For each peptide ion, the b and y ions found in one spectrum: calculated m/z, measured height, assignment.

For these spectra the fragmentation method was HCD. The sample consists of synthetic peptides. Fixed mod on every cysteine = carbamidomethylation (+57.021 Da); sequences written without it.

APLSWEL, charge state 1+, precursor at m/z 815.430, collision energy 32
169.097  77.0 (b2)
282.181  45.0 (b3)
369.213  100.0 (b4)
447.224  27.0 (y3)
555.293  38.0 (b5)
684.335  49.0 (b6)

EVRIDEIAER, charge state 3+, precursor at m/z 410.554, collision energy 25
175.119  9.0 (y1)
188.103  5.0 (y3++)
244.645  5.0 (y4++)
304.162  13.0 (y2)
375.199  100.0 (y3)
385.219  2.0 (b3)
488.283  18.0 (y4)
501.272  11.0 (y8++)
550.807  3.0 (y9++)
613.330  5.0 (b5)
617.325  4.0 (y5)
732.352  1.0 (y6)
742.373  18.0 (b6)
855.457  1.0 (b7)

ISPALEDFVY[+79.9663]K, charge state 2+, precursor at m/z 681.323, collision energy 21
201.123  4.0 (b2)
369.213  1.0 (b4)
390.142  1.0 (y2)
482.297  2.0 (b5)
581.265  100.0 (y9++)
611.340  1.0 (b6)
624.781  7.0 (y10++)
751.306  2.0 (y5)
880.349  3.0 (y6)
993.433  2.0 (y7)
1064.470  1.0 (y8)
1161.523  6.0 (y9)

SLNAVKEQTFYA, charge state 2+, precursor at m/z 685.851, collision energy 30
201.123  29.0 (b2)
253.118  100.0 (y2)
315.166  21.0 (b3)
386.203  38.0 (b4)
400.187  4.0 (y3)
485.272  16.0 (b5)
486.261  8.0 (b9++)
613.367  2.0 (b6)
629.293  2.0 (y5)
742.409  7.0 (b7)
870.468  12.0 (b8)
886.430  18.0 (y7)
971.516  30.0 (b9)
985.499  11.0 (y8)
1056.536  8.0 (y9)
1118.584  29.0 (b10)
1170.579  12.0 (y10)

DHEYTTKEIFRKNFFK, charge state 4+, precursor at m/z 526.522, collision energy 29
147.113  36.7 (y1)
253.093  73.3 (b2)
294.181  10.0 (y2)
382.136  33.3 (b3)
441.250  5.0 (y3)
452.931  20.0 (y10+++)
474.233  6.7 (b11+++)
486.614  8.3 (y11+++)
493.782  18.3 (y7++)
502.720  8.3 (b8++)
520.296  15.0 (y12+++)
545.199  23.3 (b4)
550.324  33.3 (y8++)
555.293  5.0 (y4)
574.651  16.7 (y13+++)
603.969  11.7 (b14+++)
614.846  100.0 (y9++)
617.665  50.0 (y14+++)
646.247  15.0 (b5)
652.992  33.3 (b15+++)
678.893  30.0 (y10++)
729.417  16.7 (y11++)
747.294  6.7 (b6)
779.941  8.3 (y12++)

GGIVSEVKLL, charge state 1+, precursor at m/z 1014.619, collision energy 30
228.134  29.0 (b3)
245.186  3.0 (y2)
327.203  33.0 (b4)
373.281  49.0 (y3)
414.235  9.0 (b5)
472.349  19.0 (y4)
543.277  57.0 (b6)
601.392  4.0 (y5)
642.346  45.0 (b7)
688.424  9.0 (y6)
770.441  10.0 (b8)
883.525  100.0 (b9)

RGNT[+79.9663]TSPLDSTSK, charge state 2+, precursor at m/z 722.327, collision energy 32
147.113  43.0 (y1)
214.130  13.0 (b2)
234.145  88.0 (y2)
328.173  8.0 (b3)
335.193  27.0 (y3)
397.663  6.0 (b7++)
422.225  100.0 (y4)
509.187  11.0 (b4)
511.719  8.0 (b9++)
537.251  28.0 (y5)
605.759  5.0 (b11++)
610.234  6.0 (b5)
649.275  4.0 (b12++)
697.266  36.0 (b6)
747.388  49.0 (y7)
834.420  24.0 (y8)
907.403  23.0 (b8)
935.468  56.0 (y9)
1022.430  50.0 (b9)
1109.462  8.0 (b10)